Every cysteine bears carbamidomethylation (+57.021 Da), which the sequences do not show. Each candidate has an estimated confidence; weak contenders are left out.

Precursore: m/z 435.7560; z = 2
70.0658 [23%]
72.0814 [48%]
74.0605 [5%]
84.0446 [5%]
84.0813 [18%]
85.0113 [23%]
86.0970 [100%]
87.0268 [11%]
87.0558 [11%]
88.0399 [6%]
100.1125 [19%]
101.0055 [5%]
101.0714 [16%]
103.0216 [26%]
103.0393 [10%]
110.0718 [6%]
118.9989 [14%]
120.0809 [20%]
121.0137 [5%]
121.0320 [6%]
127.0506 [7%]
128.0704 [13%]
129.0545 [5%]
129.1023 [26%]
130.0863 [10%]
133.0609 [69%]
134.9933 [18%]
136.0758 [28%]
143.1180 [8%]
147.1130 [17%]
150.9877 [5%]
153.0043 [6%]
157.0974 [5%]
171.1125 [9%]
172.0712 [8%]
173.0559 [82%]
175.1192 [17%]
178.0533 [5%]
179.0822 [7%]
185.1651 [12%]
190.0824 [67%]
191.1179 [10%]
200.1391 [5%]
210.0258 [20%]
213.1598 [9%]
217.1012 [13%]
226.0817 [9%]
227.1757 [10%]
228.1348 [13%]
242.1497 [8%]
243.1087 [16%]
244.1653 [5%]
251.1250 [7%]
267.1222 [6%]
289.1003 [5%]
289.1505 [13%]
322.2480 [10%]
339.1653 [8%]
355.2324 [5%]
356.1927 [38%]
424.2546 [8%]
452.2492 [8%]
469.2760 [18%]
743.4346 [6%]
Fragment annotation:
72.0814 → V immonium
84.0446 → Q-NH3 immonium
86.0970 → L/I immonium
87.0558 → N immonium
101.0714 → Q immonium
129.1023 → VG-CO internal
133.0609 → y1
157.0974 → VG internal
172.0712 → y2-H2O
173.0559 → y2-NH3
185.1651 → LV-CO internal
190.0824 → y2
200.1391 → a2
213.1598 → LV internal
227.1757 → LL internal
228.1348 → b2
242.1497 → QL internal
243.1087 → NQ internal
289.1505 → y3
339.1653 → b3-NH3
355.2324 → QLL internal
356.1927 → b3
452.2492 → b4-NH3
469.2760 → b4
Sequences that fit:
1) LNQLLVGN (99%)
PTMs: none
Calculated monoisotopic mass: 869.4971 Da
Backbone bonds with an ion: 6 of 7
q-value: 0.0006
Residues the ladder does not order: L1-N2

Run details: The study's record names Chlamydomonas reinhardtii and Saccharomyces cerevisiae. Yeast grown in full glucose medium, glass-bead lysis, GFP-Trap pull-down, on-bead trypsin digest, C18 stage tips; 30 cm C18 column, 90 min gradient, Q Exactive HF, data-dependent top15 HCD. Sample conditions: material: cell lysate; medium: full medium with 2% glucose; extract: GFP-Trap co-immunoprecipitation, on-bead tryptic digest. Proteins were proteolysed with trypsin. The mass spectrometer was Q Exactive HF. Note that fragments of known charge are reported as if singly charged.